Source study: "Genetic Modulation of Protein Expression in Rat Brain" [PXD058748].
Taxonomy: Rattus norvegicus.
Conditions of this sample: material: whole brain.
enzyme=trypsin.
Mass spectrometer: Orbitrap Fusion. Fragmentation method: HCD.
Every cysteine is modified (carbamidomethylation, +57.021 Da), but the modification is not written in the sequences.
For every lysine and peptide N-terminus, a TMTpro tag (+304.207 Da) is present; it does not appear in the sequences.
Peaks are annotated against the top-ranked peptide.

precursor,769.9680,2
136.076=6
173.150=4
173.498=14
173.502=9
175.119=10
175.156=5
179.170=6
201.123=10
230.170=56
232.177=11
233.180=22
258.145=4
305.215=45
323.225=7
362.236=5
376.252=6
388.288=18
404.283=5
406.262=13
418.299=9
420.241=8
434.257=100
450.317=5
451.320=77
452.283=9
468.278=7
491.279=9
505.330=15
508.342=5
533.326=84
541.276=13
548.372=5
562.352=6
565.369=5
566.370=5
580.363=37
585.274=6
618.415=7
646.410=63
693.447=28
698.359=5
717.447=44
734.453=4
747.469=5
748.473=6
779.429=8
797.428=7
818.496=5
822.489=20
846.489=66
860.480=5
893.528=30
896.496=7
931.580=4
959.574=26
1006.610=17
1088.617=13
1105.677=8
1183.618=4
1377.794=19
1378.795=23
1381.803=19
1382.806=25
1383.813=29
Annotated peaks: 305.215 [intact tag], 406.262 [a1], 434.257 [b1], 451.320 [y1], 505.330 [a2], 533.326 [b2], 562.352 [y2-H2O], 580.363 [y2], 618.415 [a3], 646.410 [b3], 693.447 [y3], 717.447 [b4], 818.496 [a5], 822.489 [y4], 846.489 [b5], 893.528 [y5], 931.580 [a6], 959.574 [b6], 1006.610 [y6], 1088.617 [b7], 1105.677 [y7]
Sequence: EVIAEIEK
Match probability: 0.99
PTMs: only the fixed ones
Chemical formula: C57[13C]14H121N11[15N]4O21
Calculated mass: 1537.9213 Da
Mass error: +0.1 ppm
Share of listed intensity explained: 61%
Backbone bonds with an ion: 7 of 7
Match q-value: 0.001
Protein match: Telomere-associated protein RIF1 (Rif1, A0A8I6AHX2)
Location: 44-51
Order taken from the database: none